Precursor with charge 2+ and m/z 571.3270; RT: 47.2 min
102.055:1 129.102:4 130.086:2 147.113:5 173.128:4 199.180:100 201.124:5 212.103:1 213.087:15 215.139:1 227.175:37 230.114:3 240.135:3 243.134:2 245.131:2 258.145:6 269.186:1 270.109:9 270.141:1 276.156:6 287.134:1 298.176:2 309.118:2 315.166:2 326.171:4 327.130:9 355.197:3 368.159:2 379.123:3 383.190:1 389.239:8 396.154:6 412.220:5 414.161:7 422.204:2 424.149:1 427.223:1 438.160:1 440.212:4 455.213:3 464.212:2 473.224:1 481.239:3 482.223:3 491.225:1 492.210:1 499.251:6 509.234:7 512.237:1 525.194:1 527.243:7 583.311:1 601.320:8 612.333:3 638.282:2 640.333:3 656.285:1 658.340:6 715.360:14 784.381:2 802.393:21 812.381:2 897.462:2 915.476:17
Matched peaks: 147.11 is y1 +K, 276.16 is y2 +E, 389.24 is y3 +I, 601.32 is y5 +PD, 658.34 is y6 +G, 715.36 is y7 +G, 802.39 is y8 +S, 915.48 is y9 +L, 227.18 is b2 +II, 129.10 is y1-H2O, 130.09 is y1-NH3, 258.15 is y2-H2O, 583.31 is y5-H2O, 640.33 is y6-H2O, 784.38 is y8-H2O, 897.46 is y9-H2O, 199.18 is a2, 173.13 is internal LS-CO, 201.12 is internal LS, 212.10 is internal GGP, 213.09 is internal PD, 215.14 is internal IE-CO, 243.13 is internal IE, 270.11 is internal GPD, 315.17 is internal LSGG, 326.17 is internal PDI, 327.13 is internal GGPD, 383.19 is internal GPDI, 455.21 is internal PDIE, 102.06 is imm. E
Candidate: IILSGGPDIEK
Chance of being right: 99%
Mods: none | Monoisotopic mass: 1140.6390 Da | Error: +0.4 ppm | Explained intensity: 77% | Bond coverage: 8 of 10 | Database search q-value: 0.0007 | Neutral mass: 1140.639 Da | Residues the ladder does not order: P7-D8

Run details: Organism: Methanocaldococcus jannaschii. Sample details: material: purified recombinant glutamine amidotransferase, in-gel tryptic peptides; genotype: D110N substitution. Proteolysis was carried out with trypsin. Instrument = Q Exactive HF.